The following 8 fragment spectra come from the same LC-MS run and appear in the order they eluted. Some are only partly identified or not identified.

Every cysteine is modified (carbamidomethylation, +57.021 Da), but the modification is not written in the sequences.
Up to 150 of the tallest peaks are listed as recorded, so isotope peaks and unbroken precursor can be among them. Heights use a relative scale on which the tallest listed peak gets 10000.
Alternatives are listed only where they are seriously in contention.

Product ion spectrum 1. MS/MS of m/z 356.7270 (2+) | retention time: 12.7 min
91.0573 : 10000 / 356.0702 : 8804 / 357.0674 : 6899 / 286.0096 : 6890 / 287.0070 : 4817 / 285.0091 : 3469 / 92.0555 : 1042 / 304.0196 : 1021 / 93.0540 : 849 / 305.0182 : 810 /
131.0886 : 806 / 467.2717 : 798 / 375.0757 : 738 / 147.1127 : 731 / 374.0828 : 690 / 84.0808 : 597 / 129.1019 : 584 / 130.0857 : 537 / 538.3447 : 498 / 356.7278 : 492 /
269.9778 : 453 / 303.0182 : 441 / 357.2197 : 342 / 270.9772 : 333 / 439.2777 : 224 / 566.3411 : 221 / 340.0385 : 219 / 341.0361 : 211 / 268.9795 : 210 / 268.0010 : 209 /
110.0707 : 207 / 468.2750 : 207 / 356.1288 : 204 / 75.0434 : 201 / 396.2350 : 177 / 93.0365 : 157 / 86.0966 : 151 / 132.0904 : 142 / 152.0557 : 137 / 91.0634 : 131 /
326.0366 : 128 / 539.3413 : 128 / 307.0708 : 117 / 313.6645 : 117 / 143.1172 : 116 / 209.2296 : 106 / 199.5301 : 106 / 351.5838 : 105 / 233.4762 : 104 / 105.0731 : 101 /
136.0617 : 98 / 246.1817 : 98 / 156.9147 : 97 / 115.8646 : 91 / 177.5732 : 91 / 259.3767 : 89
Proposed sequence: RAPAAVK
Assignment confidence: very weak, 35%
Competing matches: none in contention
Assigned peaks:
- 84.0808: imm. K-NH3
- 129.1019: y(1)-H2O
- 130.0857: y(1)-NH3
- 147.1127: y(1)
- 246.1817: y(2)
- 356.7278: precursor^2
- 396.2350: b(4)
- 439.2777: a(5)
- 467.2717: b(5)
- 468.2750: b(5) M+1
- 538.3447: a(6)
- 566.3411: b(6)

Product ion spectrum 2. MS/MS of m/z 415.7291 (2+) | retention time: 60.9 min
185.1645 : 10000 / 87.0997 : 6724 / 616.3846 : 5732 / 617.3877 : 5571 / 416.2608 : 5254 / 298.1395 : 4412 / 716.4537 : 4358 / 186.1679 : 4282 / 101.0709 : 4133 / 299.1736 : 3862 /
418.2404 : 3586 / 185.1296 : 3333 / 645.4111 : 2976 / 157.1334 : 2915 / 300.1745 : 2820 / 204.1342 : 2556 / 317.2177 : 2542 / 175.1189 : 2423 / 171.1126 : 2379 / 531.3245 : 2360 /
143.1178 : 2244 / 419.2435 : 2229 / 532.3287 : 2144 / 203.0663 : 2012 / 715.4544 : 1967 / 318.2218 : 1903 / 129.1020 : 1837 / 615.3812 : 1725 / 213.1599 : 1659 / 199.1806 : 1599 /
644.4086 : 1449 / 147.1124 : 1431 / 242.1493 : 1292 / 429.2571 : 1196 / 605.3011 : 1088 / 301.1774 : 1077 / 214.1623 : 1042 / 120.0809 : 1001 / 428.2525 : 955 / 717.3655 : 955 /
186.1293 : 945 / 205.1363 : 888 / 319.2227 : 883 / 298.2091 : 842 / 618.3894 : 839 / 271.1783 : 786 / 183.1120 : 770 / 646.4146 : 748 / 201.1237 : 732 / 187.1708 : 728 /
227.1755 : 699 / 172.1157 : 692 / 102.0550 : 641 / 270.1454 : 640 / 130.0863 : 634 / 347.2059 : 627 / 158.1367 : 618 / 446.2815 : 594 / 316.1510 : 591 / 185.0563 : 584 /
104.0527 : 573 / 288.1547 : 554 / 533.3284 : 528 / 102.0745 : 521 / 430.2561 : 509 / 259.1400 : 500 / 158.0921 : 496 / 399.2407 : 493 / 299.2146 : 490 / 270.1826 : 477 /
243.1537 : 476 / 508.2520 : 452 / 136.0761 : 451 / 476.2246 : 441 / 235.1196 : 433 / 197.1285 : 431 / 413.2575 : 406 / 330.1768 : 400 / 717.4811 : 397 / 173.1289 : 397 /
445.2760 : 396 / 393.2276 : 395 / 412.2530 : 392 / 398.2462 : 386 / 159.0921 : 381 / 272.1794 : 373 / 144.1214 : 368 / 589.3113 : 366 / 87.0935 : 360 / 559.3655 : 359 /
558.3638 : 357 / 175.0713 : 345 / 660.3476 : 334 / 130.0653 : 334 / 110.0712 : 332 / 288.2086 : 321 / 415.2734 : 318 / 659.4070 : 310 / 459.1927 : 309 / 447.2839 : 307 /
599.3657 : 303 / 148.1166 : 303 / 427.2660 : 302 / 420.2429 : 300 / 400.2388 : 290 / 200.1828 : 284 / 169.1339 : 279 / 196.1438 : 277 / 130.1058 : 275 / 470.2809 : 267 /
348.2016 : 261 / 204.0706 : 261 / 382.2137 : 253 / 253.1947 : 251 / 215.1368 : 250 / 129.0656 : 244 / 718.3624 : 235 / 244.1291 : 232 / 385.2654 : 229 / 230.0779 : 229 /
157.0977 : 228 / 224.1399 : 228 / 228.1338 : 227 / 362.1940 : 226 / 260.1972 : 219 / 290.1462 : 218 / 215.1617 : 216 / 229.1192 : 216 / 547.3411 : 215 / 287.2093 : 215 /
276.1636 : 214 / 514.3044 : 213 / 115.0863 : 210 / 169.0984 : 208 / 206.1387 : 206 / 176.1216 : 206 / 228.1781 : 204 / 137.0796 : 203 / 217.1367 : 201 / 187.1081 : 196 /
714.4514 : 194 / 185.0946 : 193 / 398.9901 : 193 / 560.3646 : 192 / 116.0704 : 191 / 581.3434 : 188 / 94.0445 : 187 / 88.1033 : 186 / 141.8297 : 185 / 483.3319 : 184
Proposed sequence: LGALWDR
Assignment confidence: strong, 90%
Competing matches: none in contention
Chemical formula: C38H59N11O10
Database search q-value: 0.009
Assigned peaks:
- 143.1178: a(2)
- 144.1214: a(2) M+1
- 158.0921: y(1)-NH3
- 159.0921: imm. W
- 171.1126: b(2)
- 172.1157: b(2) M+1
- 175.1189: y(1)
- 176.1216: y(1) M+1
- 224.1399: b(3)-H2O
- 242.1493: b(3)
- 243.1537: b(3) M+1
- 290.1462: y(2)
- 459.1927: y(3)-NH3
- 476.2246: y(3)
- 589.3113: y(4)
- 660.3476: y(5)
- 717.3655: y(6)
- 718.3624: y(6) M+1
Likely co-fragmented peptide: IVGLQLGK, charge 2, m/z 414.27; its peaks: y(1) 147.1124, y(2) 204.1342, b(2) 213.1599, b(3) 270.1826, y(3) 317.2177, y(4) 445.2760, y(5) 558.3638, y(6) 615.3812, y(7) 714.4514

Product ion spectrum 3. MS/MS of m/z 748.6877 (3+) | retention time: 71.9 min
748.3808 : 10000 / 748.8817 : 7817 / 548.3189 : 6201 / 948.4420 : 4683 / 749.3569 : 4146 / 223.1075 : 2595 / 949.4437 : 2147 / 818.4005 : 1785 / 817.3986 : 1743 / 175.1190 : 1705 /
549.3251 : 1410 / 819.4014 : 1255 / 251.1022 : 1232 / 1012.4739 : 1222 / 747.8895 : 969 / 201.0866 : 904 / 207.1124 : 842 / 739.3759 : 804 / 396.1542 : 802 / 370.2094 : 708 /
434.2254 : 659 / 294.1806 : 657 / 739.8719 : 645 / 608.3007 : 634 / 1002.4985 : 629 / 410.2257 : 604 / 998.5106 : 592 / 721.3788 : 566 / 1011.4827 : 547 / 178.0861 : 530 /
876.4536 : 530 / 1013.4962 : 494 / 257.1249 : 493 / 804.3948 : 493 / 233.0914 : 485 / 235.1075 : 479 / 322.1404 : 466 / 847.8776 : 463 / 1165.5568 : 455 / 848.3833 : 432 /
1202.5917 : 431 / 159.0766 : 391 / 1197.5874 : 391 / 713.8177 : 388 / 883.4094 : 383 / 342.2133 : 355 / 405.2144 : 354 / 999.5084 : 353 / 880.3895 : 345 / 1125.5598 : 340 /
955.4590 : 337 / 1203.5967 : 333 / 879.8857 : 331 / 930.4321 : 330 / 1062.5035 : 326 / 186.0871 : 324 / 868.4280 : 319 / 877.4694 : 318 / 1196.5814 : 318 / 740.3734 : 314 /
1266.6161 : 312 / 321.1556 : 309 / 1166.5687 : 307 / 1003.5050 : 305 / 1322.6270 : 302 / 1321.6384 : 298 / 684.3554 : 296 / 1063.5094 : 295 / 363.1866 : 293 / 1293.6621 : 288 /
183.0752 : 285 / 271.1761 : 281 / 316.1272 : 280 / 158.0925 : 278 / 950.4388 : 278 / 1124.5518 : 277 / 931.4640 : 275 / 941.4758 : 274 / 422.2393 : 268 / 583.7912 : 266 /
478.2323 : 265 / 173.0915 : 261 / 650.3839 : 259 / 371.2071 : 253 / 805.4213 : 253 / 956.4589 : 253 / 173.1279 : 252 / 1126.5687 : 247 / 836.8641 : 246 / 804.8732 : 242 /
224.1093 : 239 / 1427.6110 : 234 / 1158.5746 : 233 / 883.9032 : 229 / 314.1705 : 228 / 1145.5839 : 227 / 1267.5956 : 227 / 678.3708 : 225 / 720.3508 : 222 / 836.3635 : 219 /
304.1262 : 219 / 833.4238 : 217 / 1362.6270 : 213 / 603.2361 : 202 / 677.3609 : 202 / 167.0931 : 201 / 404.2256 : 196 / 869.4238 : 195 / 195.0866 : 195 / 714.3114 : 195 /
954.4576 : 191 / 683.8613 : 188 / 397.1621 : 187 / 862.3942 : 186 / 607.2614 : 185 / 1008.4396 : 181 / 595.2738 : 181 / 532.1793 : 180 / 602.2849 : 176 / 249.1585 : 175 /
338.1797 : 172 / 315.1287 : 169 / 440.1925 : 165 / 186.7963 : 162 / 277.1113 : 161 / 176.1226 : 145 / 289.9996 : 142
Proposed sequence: none found

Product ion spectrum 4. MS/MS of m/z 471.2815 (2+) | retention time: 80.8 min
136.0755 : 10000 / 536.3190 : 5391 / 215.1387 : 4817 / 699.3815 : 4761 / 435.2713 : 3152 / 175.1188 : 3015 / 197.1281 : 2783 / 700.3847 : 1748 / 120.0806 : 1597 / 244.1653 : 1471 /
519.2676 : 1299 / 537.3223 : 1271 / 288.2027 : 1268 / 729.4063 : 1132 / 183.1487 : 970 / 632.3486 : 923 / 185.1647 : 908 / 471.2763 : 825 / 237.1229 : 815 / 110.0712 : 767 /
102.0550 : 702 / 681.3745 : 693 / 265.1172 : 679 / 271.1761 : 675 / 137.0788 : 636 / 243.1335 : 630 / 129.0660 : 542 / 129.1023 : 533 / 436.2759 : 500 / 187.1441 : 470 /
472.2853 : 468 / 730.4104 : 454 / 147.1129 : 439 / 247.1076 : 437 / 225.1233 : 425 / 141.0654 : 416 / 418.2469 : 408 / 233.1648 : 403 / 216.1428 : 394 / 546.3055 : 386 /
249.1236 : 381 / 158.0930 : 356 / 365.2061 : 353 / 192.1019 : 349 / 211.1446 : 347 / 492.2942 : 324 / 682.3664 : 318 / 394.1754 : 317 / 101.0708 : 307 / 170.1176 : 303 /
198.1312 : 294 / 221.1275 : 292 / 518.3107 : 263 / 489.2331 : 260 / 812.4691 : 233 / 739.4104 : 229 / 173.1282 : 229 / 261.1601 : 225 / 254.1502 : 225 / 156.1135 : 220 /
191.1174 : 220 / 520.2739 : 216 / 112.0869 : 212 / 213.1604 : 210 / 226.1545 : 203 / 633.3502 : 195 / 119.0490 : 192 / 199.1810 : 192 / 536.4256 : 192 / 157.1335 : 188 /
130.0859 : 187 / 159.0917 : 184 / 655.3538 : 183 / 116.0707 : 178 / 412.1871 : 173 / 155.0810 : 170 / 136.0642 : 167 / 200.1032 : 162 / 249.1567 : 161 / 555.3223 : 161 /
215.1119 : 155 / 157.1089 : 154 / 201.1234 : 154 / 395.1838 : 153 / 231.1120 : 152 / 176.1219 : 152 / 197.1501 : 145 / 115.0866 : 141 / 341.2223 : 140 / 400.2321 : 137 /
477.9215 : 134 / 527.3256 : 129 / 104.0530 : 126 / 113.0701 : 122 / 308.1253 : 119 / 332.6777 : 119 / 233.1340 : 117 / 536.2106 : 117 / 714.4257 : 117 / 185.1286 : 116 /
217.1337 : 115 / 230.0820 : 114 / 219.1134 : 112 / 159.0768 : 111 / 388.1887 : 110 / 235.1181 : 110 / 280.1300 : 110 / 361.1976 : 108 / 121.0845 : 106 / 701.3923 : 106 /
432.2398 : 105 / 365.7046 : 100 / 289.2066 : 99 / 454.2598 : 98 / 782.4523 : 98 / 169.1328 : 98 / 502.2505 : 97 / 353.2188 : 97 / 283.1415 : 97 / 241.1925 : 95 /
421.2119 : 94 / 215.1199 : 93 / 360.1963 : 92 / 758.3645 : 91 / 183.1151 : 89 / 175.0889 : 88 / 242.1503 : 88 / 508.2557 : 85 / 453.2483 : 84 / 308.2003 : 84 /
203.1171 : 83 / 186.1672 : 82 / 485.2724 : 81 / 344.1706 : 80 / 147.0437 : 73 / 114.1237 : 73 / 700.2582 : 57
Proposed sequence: LVPLSAWR
Assignment confidence: strong, 90%
Competing matches: none in contention
Chemical formula: C45H72N12O10
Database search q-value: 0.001
Assigned peaks:
- 112.0869: imm. R-NH3
- 157.1089: y(1)-H2O
- 158.0930: y(1)-NH3
- 159.0917: imm. W
- 175.1188: y(1)
- 176.1219: y(1) M+1
- 185.1647: a(2)
- 186.1672: a(2) M+1
- 213.1604: b(2)
- 344.1706: y(2)-NH3
- 361.1976: y(2)
- 365.2061: y(6)^2
- 365.7046: y(6)^2 M+1
- 432.2398: y(3)
- 519.2676: y(4)
- 520.2739: y(4) M+1
- 632.3486: y(5)
- 633.3502: y(5) M+1
- 729.4063: y(6)
- 730.4104: y(6) M+1

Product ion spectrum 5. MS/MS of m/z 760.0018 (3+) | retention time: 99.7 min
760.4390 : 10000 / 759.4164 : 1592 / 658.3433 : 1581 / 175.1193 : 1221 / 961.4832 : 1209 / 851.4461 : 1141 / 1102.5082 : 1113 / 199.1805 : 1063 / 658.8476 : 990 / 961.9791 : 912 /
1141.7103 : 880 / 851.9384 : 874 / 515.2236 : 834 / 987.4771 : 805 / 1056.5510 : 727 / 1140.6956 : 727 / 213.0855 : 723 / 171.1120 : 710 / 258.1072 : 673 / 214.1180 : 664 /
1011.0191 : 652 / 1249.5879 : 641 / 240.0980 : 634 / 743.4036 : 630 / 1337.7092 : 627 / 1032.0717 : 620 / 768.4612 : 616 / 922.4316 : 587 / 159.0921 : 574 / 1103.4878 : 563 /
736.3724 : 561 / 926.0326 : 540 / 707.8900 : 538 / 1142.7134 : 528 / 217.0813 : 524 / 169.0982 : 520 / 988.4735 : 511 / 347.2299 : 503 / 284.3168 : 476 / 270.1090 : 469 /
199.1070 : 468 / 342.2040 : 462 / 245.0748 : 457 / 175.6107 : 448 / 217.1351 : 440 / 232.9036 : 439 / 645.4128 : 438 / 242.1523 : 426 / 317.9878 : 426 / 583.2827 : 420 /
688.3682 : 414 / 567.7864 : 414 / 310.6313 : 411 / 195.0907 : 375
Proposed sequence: no reliable match

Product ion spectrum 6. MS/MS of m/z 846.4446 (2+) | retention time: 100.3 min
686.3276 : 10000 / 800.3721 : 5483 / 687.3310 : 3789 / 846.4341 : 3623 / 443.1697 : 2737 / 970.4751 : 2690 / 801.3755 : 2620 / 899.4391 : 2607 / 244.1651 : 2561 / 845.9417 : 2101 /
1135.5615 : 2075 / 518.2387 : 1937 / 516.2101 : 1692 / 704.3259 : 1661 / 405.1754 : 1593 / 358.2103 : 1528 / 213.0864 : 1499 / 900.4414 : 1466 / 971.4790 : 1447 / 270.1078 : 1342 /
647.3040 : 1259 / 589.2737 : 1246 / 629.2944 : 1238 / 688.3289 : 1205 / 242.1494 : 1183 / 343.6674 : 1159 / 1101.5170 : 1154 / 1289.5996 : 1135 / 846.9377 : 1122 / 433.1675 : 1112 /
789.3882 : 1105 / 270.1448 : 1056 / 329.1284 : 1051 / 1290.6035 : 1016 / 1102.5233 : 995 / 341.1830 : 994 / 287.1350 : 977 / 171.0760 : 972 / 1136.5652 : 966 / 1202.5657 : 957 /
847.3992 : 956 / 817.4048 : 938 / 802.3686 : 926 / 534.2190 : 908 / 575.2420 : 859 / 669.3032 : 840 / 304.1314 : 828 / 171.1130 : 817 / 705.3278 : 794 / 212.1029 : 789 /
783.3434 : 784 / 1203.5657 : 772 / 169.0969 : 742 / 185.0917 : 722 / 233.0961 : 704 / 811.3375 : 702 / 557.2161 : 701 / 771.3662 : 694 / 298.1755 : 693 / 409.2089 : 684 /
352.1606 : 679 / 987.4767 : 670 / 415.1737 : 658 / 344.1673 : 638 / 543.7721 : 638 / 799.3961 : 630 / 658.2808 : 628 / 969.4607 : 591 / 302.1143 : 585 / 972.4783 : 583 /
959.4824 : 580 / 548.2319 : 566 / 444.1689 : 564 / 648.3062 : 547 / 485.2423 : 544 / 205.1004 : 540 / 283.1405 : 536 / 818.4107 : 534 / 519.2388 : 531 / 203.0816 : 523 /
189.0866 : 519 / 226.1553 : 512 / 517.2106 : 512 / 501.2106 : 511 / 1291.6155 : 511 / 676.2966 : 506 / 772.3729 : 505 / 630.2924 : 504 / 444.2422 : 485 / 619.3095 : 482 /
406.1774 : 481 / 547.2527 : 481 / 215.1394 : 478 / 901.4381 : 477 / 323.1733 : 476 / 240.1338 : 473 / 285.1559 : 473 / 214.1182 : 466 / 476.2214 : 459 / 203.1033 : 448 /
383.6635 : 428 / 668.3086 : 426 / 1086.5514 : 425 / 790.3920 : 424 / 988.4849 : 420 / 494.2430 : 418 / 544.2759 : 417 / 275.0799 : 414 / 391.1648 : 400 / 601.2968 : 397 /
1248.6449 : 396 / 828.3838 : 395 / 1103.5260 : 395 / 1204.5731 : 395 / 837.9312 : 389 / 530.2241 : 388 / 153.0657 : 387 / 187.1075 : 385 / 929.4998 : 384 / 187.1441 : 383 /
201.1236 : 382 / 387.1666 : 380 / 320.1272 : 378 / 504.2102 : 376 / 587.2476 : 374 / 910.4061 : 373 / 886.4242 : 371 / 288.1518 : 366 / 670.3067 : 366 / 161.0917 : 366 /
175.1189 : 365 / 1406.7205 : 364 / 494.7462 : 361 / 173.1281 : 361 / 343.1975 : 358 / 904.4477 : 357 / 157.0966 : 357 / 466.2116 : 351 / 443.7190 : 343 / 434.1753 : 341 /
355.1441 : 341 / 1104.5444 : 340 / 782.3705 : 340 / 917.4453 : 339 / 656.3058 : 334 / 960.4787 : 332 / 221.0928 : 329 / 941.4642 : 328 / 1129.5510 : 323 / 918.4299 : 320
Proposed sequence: unknown
Some peaks fit a peptide that may have been co-isolated: AAPDGYTIGISTVSTMAVNPACNPK, charge 3, m/z 845.75; its peaks: b(3) 240.1338, y(2) 244.1651, y(3) 358.2103, y(4) 518.2387, b(6) 575.2420, y(5) 589.2737, b(7) 676.2966, y(6) 686.3276, y(7) 800.3721, y(8) 899.4391, b(10) 959.4824, y(9) 970.4751, y(10) 1101.5170, y(11) 1202.5657, y(12) 1289.5996

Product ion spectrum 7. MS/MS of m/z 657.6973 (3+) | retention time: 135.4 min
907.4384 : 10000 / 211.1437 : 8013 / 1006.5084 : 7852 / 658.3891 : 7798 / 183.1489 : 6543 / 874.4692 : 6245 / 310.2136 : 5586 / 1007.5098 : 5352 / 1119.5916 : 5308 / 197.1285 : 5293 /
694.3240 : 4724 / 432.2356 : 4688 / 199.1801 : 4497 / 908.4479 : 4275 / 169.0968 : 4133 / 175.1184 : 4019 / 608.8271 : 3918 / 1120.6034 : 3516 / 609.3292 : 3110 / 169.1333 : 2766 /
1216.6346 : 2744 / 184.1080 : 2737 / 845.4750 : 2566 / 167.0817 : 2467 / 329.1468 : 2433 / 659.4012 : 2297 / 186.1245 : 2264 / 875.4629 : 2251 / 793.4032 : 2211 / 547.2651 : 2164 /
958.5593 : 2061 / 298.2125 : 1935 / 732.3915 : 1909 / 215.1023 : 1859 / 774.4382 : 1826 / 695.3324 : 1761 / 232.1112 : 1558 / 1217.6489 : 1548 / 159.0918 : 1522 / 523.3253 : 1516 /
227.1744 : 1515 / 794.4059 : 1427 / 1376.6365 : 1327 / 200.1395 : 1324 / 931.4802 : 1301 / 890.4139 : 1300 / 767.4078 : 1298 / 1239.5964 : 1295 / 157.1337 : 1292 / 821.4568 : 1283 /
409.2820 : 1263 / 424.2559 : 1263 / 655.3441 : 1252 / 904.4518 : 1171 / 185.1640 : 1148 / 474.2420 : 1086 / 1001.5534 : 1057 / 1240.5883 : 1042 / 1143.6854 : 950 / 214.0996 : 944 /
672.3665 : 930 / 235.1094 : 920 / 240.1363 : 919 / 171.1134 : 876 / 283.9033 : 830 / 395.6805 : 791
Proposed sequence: ILALLAHGETMSFAELVR
Assignment confidence: weak, 60%
Competing matches: none in contention
Assigned peaks:
- 175.1184: y(1)
- 199.1801: a(2)
- 227.1744: b(2)
- 298.2125: b(3)
- 821.4568: y(7)
- 1239.5964: y(11)
- 1376.6365: y(12)

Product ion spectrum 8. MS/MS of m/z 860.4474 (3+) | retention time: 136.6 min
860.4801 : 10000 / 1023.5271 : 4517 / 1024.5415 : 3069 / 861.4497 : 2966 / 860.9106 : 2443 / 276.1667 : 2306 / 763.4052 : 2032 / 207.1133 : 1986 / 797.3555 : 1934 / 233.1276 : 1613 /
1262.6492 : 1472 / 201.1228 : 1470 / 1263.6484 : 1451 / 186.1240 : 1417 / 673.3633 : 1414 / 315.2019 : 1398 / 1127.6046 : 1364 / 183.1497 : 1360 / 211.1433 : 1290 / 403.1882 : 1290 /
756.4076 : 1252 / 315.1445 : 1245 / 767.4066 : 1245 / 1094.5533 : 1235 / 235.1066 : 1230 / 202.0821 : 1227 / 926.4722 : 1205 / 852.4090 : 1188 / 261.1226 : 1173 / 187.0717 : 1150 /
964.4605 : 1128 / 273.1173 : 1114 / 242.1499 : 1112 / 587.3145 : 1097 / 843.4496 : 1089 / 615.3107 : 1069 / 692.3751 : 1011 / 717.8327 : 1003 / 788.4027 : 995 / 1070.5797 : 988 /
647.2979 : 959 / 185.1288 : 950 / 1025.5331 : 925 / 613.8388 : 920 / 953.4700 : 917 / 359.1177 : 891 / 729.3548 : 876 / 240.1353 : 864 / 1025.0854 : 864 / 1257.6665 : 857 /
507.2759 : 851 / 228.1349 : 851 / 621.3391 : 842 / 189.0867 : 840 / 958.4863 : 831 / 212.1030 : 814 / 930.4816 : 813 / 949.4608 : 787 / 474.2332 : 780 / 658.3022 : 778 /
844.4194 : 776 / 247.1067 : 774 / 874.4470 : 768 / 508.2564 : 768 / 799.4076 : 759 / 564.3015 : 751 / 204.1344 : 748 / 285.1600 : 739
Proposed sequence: AYDQGLALLKDEPAAPYAALFADR
Assignment confidence: strong, 90%
Competing matches: none in contention
Chemical formula: C118H179N29O36
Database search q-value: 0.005
Assigned peaks:
- 207.1133: a(2)
- 235.1066: b(2)
- 240.1353: int(PAA)
- 242.1499: int(GLA)
- 273.1173: y(2)-NH3
- 508.2564: y(4)
- 621.3391: y(5)
- 692.3751: y(6)
- 763.4052: y(7)
- 874.4470: y(16)^2
- 926.4722: y(8)
- 1023.5271: y(9)
- 1094.5533: y(10)
- 1262.6492: y(12)
- 1263.6484: y(12) M+1

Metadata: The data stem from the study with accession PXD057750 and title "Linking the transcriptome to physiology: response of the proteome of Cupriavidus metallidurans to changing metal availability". Sample species: Cupriavidus metallidurans CH34. Cupriavidus metallidurans CH34 and its plasmid-free derivative AE104 were challenged with a toxic metal mix or starved of metals with EDTA and compared with untreated controls. Label-free bottom-up proteomics measured the proteome changes after 3 hours (1.5 cell duplications), in soluble and membrane fractions. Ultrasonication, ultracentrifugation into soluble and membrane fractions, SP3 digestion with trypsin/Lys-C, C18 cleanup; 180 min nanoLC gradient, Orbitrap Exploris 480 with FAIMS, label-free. The sample: medium: Tris-buffered mineral salt medium with sodium gluconate. Digestion: trypsin. Fragmentation: HCD; instrument: Orbitrap Exploris 480.